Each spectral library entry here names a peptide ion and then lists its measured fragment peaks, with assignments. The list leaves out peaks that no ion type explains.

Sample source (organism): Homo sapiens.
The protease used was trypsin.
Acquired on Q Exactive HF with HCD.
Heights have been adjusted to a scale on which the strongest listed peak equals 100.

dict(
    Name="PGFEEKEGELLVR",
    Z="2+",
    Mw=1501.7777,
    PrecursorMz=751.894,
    peaks=[(686.4229, 100, "y6"), (815.4565, 96, "y7"), (175.1184, 83, "y1"), (1072.6130, 75, "y9"), (943.5573, 65, "y8"), (743.3747, 62, "parent-NH3++"), (302.1499, 44, "b3"), (592.3234, 43, "y10-H2O++"), (120.0804, 28, "immonium F")]
)
Probability: 0.99